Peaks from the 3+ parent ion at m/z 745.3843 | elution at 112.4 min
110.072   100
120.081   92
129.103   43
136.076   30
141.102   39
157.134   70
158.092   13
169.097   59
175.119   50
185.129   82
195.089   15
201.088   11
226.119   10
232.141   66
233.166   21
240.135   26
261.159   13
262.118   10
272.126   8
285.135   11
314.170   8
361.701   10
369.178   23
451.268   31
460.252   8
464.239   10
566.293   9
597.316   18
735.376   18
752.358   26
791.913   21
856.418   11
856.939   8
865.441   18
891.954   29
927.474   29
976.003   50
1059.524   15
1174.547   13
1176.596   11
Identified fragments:
m/z 120.081: imm(F)
m/z 136.076: imm(Y)
m/z 141.102: internal PA-CO
m/z 157.134: a2+
m/z 158.092: y1-NH3+
m/z 169.097: internal PA
m/z 175.119: y1+
m/z 185.129: b2+
m/z 201.088: internal AE
m/z 233.166: internal LF-CO
m/z 240.135: internal PAA
m/z 261.159: internal LF
m/z 272.126: internal AAE
m/z 314.170: internal AEL
m/z 361.701: y5++
m/z 369.178: internal PAAE
m/z 451.268: y3+
m/z 566.293: y4+
m/z 597.316: y10++
m/z 735.376: y12++
m/z 791.913: y13++
m/z 891.954: y15++
m/z 927.474: y16++
m/z 976.003: y17++
m/z 1176.596: y10-NH3+
ID: ALVPAAELFESGVIDRDLYR (prob. 90%)
Chemical formula: C101H160N26O31 | Theoretical neutral mass: 2233.1743 Da | Precursor mass error: -19.3 ppm | From protein: Plectin (PYGM, A0ABI7VTX6) | Organism: Felis catus

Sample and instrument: Organism of origin: Felis catus. Digestion protease: trypsin. The spectra come from Q Exactive HF, and fragmentation was by HCD.